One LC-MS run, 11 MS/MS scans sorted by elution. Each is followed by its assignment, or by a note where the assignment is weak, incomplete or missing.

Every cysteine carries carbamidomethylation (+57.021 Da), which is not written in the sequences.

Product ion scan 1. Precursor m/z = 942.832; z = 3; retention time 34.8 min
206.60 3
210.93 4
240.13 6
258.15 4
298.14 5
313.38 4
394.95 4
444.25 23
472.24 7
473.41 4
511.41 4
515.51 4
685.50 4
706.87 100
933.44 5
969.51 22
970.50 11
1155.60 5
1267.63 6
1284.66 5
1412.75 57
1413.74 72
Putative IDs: none found

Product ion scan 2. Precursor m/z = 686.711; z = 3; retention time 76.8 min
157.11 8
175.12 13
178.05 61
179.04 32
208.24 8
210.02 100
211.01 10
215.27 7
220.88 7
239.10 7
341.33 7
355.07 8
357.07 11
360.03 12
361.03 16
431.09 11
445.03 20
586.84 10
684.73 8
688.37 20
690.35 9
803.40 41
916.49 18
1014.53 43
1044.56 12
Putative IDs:
1. RPFTGGLGLDKIN[Deamidated]AAKNER [85%]
Peak identities:
175.12	y1
688.37	y6
803.40	y7
916.49	y8
1014.53	b10
157.11	y1-H2O

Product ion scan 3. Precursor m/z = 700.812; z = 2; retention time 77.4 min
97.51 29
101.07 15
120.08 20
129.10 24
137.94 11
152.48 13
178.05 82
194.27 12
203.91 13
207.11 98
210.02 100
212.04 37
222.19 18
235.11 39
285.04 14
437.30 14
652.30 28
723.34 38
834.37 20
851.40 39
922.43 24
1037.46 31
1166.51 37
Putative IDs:
1. SFEDAQASN[Deamidated]FQR [75%]
2. SFEDAQASNFQ[Deamidated]R [10%]
The doubt is over which residue is modified.
Peak identities (top candidate):
652.30	y5
723.34	y6
851.40	y7
922.43	y8
1037.46	y9
1166.51	y10
235.11	b2
834.37	y7-NH3
207.11	a2
101.07	immonium Q
120.08	immonium F

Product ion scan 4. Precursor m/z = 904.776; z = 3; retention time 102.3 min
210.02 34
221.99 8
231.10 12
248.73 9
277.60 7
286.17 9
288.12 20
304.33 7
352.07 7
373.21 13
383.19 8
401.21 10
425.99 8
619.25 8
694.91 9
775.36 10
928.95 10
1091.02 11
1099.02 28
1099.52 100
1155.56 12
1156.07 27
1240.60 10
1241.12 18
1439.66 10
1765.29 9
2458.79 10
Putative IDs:
1. TEGLLPEDYVHEDRVYDRGTAFK picked at isotope +2 [60%]
Peak identities:
1099.02	y18++
1155.56	y19++
1240.60	y21++
231.10	b2
288.12	b3
401.21	b4
383.19	b4-H2O
1099.52	b10-H2O
373.21	a4
1156.07	y19++ M+1

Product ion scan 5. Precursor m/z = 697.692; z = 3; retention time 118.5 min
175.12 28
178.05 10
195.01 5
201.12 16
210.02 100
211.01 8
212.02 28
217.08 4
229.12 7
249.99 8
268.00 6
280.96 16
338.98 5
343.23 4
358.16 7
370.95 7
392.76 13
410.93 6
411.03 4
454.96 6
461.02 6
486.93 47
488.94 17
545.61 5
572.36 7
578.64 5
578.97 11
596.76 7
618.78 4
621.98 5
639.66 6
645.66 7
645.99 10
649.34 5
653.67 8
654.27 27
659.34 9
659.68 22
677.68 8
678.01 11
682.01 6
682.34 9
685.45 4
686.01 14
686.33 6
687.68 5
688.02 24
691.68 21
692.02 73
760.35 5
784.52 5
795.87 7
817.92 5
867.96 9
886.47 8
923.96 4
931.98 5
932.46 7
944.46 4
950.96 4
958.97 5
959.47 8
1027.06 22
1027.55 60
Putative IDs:
1. DLEVASQPQVSDVLAVARR and a potassium ion in place of a proton (+37.956 Da), position not fixed by the fragments [40%]
Peak identities:
175.12	y1
572.36	y5
685.45	y6
343.23	y6++
784.52	y7
392.76	y7++
817.92	y15++
578.64	y16+++
931.98	y17++
229.12	b2
358.16	b3
958.97	b18++
201.12	a2
691.68	p-H2O+++
692.02	p-NH3+++
959.47	b18++ M+1

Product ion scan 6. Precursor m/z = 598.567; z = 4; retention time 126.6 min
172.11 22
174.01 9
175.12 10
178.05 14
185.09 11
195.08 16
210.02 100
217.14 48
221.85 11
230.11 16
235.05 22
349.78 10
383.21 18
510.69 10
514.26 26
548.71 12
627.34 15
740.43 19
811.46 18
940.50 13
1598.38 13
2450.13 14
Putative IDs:
1. MITQALVASHNAAAAEALIMAHR picked at isotope +1 [90%]
Peak identities:
175.12	y1
383.21	y3
514.26	y4
627.34	y5
740.43	y6
811.46	y7
940.50	y8
217.14	a2

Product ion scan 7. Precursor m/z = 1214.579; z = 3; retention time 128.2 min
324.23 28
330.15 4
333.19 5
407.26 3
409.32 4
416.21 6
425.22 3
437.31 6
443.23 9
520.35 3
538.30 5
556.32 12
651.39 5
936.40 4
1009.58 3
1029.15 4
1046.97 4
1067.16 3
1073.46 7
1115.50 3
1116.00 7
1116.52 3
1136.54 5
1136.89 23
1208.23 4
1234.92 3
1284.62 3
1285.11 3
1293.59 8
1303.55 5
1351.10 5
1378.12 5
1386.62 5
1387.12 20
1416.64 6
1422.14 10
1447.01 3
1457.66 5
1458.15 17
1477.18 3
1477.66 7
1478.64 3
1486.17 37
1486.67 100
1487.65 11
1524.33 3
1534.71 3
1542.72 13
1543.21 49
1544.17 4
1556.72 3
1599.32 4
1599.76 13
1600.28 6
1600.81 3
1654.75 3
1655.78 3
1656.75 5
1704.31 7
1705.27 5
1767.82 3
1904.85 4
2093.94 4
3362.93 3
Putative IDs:
1. TMPLLIGAAADENLHGMHLTHLTEHCAWGESAR picked at isotope +2 [99%]
Peak identities:
333.19	y3
936.40	y8
1073.46	y9
1303.55	y11
1416.64	y12
1654.75	y14
1767.82	y15
1046.97	y18++
1115.50	y19++
1293.59	y22++
1351.10	y23++
1386.62	y24++
1422.14	y25++
1457.66	y26++
1486.17	y27++
1542.72	y28++
1655.78	y30++
1704.31	y31++
330.15	b3
443.23	b4
556.32	b5
1378.12	y24-NH3++
1477.18	y27-H2O++
1477.66	y27-NH3++
425.22	b4-H2O
538.30	b5-H2O
651.39	b6-H2O
1208.23	p-NH3+++
324.23	int. PLL
437.31	int. PLLI
1116.00	y19++ M+1
1387.12	y24++ M+1
1458.15	y26++ M+1
1486.67	y27++ M+1
1543.21	y28++ M+1

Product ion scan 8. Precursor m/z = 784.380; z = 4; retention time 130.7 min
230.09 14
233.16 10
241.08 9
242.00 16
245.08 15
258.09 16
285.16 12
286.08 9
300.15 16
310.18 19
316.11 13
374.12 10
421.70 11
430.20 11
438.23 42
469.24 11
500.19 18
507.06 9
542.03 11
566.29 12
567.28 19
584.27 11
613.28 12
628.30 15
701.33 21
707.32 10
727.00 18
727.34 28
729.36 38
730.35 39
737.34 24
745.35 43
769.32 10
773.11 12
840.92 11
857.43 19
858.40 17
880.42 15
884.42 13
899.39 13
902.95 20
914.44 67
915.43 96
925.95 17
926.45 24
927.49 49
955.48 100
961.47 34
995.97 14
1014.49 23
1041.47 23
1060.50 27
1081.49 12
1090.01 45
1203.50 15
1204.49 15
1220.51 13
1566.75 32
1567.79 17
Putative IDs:
1. DVGRSETPLPCAGNIPVDRSQFPFCWK picked at isotope +1 [90%]
Peak identities:
737.34	y5
884.42	y6
628.30	y9++
1566.75	y12
925.95	y15++
961.47	y16++
1041.47	y17++
1090.01	y18++
727.00	y18+++
745.35	b7
421.70	b8++
955.48	b9
1081.49	y8-H2O
727.34	b7-H2O
469.24	b9-H2O++
927.49	a9
285.16	int. GNI
430.20	int. GRSE
500.19	int. PCAGN
613.28	int. PCAGNI
926.45	y15++ M+1

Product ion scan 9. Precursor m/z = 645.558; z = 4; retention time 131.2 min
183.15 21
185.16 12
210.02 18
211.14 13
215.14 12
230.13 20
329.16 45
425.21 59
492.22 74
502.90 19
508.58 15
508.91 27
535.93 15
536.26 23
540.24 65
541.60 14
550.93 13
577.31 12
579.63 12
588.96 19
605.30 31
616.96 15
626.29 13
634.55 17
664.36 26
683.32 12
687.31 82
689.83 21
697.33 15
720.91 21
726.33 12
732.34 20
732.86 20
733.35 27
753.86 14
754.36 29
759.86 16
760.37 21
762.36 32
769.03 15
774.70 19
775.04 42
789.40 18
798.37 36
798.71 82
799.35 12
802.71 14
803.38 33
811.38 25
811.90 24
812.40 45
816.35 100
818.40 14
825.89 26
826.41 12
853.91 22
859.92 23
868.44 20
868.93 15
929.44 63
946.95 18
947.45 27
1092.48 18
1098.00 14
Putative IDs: no peptide assigned

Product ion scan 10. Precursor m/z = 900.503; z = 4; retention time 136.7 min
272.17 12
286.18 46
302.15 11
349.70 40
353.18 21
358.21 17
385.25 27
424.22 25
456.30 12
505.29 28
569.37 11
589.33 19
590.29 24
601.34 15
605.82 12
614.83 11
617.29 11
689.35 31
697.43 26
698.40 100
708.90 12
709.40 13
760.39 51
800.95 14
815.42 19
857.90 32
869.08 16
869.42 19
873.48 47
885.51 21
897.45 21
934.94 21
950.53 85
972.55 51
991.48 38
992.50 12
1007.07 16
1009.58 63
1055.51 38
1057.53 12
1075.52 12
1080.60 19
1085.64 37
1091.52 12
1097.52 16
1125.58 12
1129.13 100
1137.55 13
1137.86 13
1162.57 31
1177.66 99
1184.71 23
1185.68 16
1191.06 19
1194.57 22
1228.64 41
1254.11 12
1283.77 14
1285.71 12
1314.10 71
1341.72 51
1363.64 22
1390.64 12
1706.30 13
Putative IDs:
1. KTIIATGSEPTELPFLPFDEKVVLSSTGALALPR picked at isotope +1 [90%]
Peak identities:
272.17	y2
456.30	y4
569.37	y5
697.43	y7
885.51	y9
972.55	y10
1085.64	y11
1184.71	y12
1283.77	y13
950.53	y18++
1007.07	y19++
1080.60	y20++
1129.13	y21++
1185.68	y22++
1228.64	b12
614.83	b12++
1341.72	b13
605.82	b12-H2O++
286.18	int. IAT
358.21	int. LPF
617.29	int. PFDEK

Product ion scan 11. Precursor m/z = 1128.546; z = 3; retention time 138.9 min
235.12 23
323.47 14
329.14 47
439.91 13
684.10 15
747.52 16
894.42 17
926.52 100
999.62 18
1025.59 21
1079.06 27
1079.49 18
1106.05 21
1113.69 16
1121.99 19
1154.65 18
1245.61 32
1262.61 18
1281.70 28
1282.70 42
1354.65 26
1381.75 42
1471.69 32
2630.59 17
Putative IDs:
1. NVDIPHYYLFEECCADNMLALIKQLN[Deamidated]AK [40%]
2. NVDIPHYYLFEECCADNMLALIKQ[Deamidated]LNAK [15%]
The doubt is over which residue is modified.
Peak identities (top candidate):
999.62	y9
1354.65	y22++
1471.69	y24++
329.14	b3
1262.61	b10
1245.61	b10-NH3

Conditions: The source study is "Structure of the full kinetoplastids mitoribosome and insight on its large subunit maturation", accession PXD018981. Organisms in this study: Leishmania tarentolae and Trypanosoma cruzi cruzi. Cleavage enzyme: trypsin. Run on Q Exactive.